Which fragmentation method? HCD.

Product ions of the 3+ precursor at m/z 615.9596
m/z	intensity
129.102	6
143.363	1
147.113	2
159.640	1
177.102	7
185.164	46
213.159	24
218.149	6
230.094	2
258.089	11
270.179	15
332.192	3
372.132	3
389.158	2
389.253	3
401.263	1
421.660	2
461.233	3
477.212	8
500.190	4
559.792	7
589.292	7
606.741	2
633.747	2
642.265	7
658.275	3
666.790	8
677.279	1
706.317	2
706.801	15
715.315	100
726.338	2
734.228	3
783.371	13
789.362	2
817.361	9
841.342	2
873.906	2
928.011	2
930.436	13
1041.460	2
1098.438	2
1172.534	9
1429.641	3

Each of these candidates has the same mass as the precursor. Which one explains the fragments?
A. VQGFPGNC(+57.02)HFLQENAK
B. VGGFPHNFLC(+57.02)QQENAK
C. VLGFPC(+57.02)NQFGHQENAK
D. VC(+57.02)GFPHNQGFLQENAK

Option C.

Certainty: very strong
Assigned peaks: {"129.10": "y1-H2O", "147.11": "y1", "185.16": "a2", "213.16": "b2", "218.15": "y2", "230.09": "internal PC(+57.02)-CO", "258.09": "internal PC(+57.02)", "270.18": "b3", "332.19": "y3", "372.13": "internal PC(+57.02)N", "461.23": "y4", "500.19": "internal PC(+57.02)NQ", "589.29": "y5", "658.28": "y11-NH3++", "666.79": "y11++", "706.32": "y12-H2O++", "706.80": "y12-NH3++", "715.32": "y12++", "783.37": "y7", "817.36": "y14++", "873.91": "y15++", "930.44": "y8", "1041.46": "y9-NH3", "1172.53": "y10"}